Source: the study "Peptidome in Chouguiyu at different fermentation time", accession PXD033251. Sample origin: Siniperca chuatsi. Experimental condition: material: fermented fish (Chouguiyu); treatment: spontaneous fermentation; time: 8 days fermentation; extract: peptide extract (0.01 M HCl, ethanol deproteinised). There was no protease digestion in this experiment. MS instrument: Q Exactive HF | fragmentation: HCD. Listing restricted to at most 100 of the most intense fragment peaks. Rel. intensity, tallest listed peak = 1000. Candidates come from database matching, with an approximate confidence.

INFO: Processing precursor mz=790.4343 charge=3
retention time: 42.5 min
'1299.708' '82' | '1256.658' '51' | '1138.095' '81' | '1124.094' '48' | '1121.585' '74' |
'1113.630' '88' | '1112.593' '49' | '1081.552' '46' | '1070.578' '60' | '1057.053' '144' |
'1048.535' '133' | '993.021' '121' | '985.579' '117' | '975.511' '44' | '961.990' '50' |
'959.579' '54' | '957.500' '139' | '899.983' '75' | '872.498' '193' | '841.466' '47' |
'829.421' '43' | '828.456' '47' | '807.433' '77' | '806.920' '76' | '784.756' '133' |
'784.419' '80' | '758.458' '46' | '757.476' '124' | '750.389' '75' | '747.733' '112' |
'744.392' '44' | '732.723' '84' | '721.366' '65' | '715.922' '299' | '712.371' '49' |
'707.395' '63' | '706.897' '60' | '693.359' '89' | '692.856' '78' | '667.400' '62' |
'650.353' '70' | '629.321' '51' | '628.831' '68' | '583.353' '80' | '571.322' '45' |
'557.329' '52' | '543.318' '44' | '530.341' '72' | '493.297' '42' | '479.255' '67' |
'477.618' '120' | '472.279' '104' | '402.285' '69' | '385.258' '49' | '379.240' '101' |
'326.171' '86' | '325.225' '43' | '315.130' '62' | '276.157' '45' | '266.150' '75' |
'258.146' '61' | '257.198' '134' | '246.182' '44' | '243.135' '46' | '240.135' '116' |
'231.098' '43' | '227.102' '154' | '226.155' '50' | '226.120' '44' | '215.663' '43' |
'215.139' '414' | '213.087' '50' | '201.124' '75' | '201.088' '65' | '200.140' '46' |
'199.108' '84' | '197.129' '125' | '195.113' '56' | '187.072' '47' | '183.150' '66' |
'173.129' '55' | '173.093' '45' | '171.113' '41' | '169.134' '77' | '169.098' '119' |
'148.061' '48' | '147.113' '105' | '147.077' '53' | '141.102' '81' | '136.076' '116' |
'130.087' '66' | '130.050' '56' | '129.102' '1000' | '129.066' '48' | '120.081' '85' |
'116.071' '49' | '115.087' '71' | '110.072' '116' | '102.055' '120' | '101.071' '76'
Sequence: KKQADSVAELGEQIDNLQRVK (confidence 99%)
Mods: none; Chemical formula: C100H173N31O35; Monoisotopic mass: 2368.2710 Da; Mass error: +4.2 ppm; Explained intensity: 59%; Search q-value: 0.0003; Residues whose order the peaks leave open: A4-D5, S6-A8, G11-E12, N16-L17
Labelled peaks: 101.071 is imm(Q), 102.055 is imm(E), 129.102 is b2 2+, 130.087 is y1-NH3, 147.113 is y1, 171.113 is VA internal, 173.093 is AE-CO internal, 187.072 is AD internal, 201.088 is AE internal, 215.139 is EL-CO internal, 240.135 is SVA-H2O internal, 243.135 is EL internal, 246.182 is y2, 257.198 is b2, 258.146 is SVA internal, 315.130 is QAD internal, 379.240 is y6 2+, 385.258 is b3, 402.285 is y3, 479.255 is b9 2+, 493.297 is y8 2+, 530.341 is y4, 557.329 is y9 2+, 571.322 is b5, 628.831 is b12 2+, 650.353 is y11 2+, 692.856 is b13 2+, 693.359 is b13 2+ isotope, 706.897 is y12 2+, 707.395 is y12 2+ isotope, 747.733 is y20 3+, 757.476 is y6, 784.419 is precursor-H2O 3+, 784.756 is precursor-NH3 3+, 806.920 is b15 2+, 828.456 is b8, 872.498 is y7, 899.983 is y16 2+, 957.500 is b9, 975.511 is b18-H2O 2+, 985.579 is y8, 993.021 is y18 2+, 1048.535 is y19-NH3 2+, 1057.053 is y19 2+, 1070.578 is b10, 1112.593 is y20-NH3 2+, 1113.630 is y9, 1256.658 is b12, 1299.708 is y11